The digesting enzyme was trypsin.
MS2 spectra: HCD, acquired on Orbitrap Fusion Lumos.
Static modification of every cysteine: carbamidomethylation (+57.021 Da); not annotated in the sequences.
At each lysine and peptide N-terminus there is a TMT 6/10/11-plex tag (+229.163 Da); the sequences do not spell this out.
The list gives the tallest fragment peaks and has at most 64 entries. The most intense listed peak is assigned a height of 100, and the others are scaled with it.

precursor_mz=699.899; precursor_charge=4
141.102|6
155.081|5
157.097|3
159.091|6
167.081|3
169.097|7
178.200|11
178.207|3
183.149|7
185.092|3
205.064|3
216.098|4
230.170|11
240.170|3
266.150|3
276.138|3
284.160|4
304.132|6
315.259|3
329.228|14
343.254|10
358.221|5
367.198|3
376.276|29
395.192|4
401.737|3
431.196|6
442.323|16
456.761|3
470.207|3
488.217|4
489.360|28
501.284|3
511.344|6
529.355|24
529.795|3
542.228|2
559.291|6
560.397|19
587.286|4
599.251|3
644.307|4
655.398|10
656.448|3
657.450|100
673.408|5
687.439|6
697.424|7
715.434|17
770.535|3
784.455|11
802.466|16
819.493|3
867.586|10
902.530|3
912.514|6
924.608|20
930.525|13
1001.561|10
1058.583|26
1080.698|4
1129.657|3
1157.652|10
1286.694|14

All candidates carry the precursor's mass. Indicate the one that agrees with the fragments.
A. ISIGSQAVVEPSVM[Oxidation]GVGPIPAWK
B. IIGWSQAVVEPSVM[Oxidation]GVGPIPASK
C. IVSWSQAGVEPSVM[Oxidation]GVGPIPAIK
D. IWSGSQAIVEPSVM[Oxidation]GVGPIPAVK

Option C. Series b and y, matched ions: 2 for A, 2 for B, 19 for C and 2 for D.

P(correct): 99%
Identified fragments: internal PA-CO = 141.102, internal GP = 155.081, internal GV = 157.097, imm. W = 159.091, internal PS-H2O = 167.081, internal PA = 169.097, internal PS = 185.092, internal M[Oxidation]G = 205.064, internal SQ = 216.098, intact tag = 230.170, internal PSV-H2O = 266.150, internal PSV = 284.160, internal VM[Oxidation]G = 304.132, a1 = 315.259, y4^2+ = 329.228, b1 = 343.254, y1 = 376.276, internal PSVM[Oxidation] = 431.196, b2 = 442.323, internal PSVM[Oxidation]G = 488.217, y2 = 489.360, b3-H2O = 511.344, b3 = 529.355, y3 = 560.397, internal PSVM[Oxidation]GV = 587.286, y11-NH3^2+ = 655.398, y4 = 657.450, a4 = 687.439, b4-H2O = 697.424, b4 = 715.434, y5 = 770.535, b5-H2O = 784.455, b5 = 802.466, y6 = 867.586, a6 = 902.530, b6-H2O = 912.514, y7 = 924.608, b6 = 930.525, b7 = 1001.561, b8 = 1058.583, y9 = 1080.698, a9 = 1129.657, b9 = 1157.652, b10 = 1286.694